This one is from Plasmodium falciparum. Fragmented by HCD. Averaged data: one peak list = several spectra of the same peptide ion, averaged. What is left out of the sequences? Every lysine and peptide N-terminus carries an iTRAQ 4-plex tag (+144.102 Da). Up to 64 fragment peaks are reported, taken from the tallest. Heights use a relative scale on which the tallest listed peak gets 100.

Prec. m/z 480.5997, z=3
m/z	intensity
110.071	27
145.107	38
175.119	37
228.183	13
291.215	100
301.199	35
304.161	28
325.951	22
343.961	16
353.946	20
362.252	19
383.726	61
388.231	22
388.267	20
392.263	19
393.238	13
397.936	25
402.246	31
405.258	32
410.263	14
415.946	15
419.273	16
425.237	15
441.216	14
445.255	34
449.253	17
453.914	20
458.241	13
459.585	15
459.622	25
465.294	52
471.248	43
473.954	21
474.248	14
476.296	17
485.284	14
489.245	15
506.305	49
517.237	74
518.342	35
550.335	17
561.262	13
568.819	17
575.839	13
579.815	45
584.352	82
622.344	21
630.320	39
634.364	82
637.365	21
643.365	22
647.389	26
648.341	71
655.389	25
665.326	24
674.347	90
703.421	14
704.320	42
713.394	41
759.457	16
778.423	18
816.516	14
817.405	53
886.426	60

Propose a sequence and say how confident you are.
HKPDLQEER, 0.99

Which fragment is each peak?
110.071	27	imm. H
145.107	38	tag ion
175.119	37	y1
228.183	13	unassigned
291.215	100	unassigned
301.199	35	unassigned
304.161	28	y2
325.951	22	unassigned
343.961	16	unassigned
353.946	20	unassigned
362.252	19	unassigned
383.726	61	b4^2
388.231	22	unassigned
388.267	20	unassigned
392.263	19	unassigned
393.238	13	unassigned
397.936	25	unassigned
402.246	31	unassigned
405.258	32	unassigned
410.263	14	unassigned
415.946	15	unassigned
419.273	16	unassigned
425.237	15	unassigned
441.216	14	unassigned
445.255	34	unassigned
449.253	17	unassigned
453.914	20	unassigned
458.241	13	unassigned
459.585	15	unassigned
459.622	25	unassigned
465.294	52	unassigned
471.248	43	unassigned
473.954	21	unassigned
474.248	14	unassigned
476.296	17	unassigned
485.284	14	unassigned
489.245	15	unassigned
506.305	49	unassigned
517.237	74	unassigned
518.342	35	unassigned
550.335	17	unassigned
561.262	13	y4
568.819	17	b7^2
575.839	13	unassigned
579.815	45	y8^2
584.352	82	unassigned
622.344	21	unassigned
630.320	39	unassigned
634.364	82	unassigned
637.365	21	unassigned
643.365	22	unassigned
647.389	26	unassigned
648.341	71	unassigned
655.389	25	unassigned
665.326	24	unassigned
674.347	90	y5
703.421	14	unassigned
704.320	42	unassigned
713.394	41	unassigned
759.457	16	unassigned
778.423	18	unassigned
816.516	14	unassigned
817.405	53	unassigned
886.426	60	y7

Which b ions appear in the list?
b4 and b7.

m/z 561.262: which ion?
What appears at m/z 561.262 is y4, namely the last 4 residues (QEER), charge 1+.

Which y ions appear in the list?
y1, y2, y4, y5, y7 and y8.